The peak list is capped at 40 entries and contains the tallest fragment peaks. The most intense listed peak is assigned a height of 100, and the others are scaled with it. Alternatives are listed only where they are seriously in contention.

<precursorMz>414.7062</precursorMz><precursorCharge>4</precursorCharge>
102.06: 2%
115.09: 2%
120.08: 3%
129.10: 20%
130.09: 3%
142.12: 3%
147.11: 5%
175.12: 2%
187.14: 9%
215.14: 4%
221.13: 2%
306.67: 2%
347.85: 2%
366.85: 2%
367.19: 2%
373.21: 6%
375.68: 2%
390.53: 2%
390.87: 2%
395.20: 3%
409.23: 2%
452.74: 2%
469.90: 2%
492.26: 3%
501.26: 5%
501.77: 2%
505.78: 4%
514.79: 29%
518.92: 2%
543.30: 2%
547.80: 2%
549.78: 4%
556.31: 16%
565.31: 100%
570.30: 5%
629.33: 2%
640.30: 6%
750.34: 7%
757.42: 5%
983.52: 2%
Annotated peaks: 102.06 is imm(E), 120.08 is imm(F), 175.12 is y1, 221.13 is a2, 375.68 is y6 2+, 395.20 is y3, 469.90 is y12 3+, 518.92 is y13 3+, 640.30 is y11 2+, 750.34 is y6
Plausible peptides:
- TFKGTENKPEEGYR (90%)
Modifications: none
Calculated mass: 1654.7951 Da
Precursor error: +0.4 ppm
Share of listed intensity explained: 11%
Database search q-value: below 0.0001
Precursor neutral mass: 1654.796 Da

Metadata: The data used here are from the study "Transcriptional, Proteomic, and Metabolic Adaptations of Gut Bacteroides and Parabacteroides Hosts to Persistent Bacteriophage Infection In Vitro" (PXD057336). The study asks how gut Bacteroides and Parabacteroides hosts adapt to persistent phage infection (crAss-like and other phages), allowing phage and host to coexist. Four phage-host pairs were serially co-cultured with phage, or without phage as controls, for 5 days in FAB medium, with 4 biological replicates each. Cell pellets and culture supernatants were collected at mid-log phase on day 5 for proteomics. Proteins were digested with trypsin. For these measurements the instrument was Orbitrap Exploris 480 and fragmentation was done by HCD.